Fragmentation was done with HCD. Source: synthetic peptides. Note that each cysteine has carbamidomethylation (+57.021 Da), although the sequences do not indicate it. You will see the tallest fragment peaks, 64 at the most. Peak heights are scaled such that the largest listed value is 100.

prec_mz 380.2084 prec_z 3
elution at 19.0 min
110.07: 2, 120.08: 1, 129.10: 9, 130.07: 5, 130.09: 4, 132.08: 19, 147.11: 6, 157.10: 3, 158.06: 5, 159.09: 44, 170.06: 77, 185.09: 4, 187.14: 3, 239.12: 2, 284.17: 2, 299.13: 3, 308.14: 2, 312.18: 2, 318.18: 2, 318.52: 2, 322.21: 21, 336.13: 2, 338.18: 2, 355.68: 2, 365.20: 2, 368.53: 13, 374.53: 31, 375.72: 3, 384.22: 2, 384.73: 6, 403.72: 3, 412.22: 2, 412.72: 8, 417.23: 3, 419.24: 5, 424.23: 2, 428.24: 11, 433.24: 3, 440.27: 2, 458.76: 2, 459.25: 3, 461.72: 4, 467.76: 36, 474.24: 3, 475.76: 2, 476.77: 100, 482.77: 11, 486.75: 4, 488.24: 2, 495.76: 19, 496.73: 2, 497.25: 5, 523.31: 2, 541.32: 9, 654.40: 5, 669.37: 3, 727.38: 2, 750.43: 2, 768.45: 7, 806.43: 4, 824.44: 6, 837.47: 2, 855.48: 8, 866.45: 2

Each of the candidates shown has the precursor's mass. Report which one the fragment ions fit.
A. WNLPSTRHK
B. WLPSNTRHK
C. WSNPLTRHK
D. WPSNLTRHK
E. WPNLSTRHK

D, WPSNLTRHK.

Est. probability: 99%
Annotation: 147.11 [y1]; 284.17 [y2]; 440.27 [y3]; 541.32 [y4]; 654.40 [y5]; 768.45 [y6]; 384.73 [y6^2]; 855.48 [y7]; 428.24 [y7^2]; 476.77 [y8^2]; 318.18 [y8^3]; 129.10 [y1-H2O]; 130.09 [y1-NH3]; 523.31 [y4-H2O]; 750.43 [y6-H2O]; 375.72 [y6-H2O^2]; 837.47 [y7-H2O]; 419.24 [y7-H2O^2]; 467.76 [y8-H2O^2]; 488.24 [b8-NH3^2]; 374.53 [p-NH3^3]; 157.10 [internal-PS-CO]; 185.09 [internal-PS]; 299.13 [internal-PSN]; 412.22 [internal-PSNL]; 669.37 [internal-PSNLTR]; 110.07 [immonium H]; 159.09 [immonium W]; 318.52 [y8^3 iso1]